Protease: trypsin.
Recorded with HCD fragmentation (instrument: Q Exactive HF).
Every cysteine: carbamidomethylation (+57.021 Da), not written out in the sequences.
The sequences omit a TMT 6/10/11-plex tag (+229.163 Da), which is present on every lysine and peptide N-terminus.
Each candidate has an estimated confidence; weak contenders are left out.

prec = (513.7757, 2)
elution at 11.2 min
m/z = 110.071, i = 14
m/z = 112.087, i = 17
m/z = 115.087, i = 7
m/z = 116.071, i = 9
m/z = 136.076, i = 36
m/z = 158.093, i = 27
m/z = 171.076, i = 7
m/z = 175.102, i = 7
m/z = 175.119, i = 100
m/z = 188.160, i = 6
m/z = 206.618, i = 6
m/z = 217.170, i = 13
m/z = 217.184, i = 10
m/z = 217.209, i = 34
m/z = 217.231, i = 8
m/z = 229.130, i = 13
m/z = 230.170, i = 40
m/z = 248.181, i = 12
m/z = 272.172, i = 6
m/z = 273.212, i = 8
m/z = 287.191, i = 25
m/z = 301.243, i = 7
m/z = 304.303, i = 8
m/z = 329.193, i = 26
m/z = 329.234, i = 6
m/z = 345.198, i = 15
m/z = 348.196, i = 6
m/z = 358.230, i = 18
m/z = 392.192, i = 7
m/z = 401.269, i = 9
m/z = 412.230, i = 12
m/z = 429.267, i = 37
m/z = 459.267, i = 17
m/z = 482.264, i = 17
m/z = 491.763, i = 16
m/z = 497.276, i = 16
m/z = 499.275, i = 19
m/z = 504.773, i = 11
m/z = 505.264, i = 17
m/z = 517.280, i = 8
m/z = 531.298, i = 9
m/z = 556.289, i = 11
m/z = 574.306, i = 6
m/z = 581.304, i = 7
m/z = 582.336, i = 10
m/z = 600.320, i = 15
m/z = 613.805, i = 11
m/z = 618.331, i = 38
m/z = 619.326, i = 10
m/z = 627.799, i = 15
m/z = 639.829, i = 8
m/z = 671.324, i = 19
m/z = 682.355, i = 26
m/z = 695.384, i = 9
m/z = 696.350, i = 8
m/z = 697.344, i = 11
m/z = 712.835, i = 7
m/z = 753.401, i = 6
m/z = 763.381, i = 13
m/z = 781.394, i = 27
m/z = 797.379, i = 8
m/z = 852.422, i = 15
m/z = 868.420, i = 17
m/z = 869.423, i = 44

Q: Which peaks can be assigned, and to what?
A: imm(R-NH3) 112.087, imm(Y) 136.076, y1-NH3 158.093, y1 175.119, y2-NH3 229.130, tag ion 230.170, b1 345.198, y3-NH3 392.192, b3-H2O 499.275, prec-H2O++ 504.773, prec-NH3++ 505.264, b3 517.280, y5 581.304, b4-H2O 600.320, b4 618.331, y6 682.355, a5 753.401, b5-H2O 763.381, b5 781.394

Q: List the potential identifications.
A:
1) DTATYAR | 0.99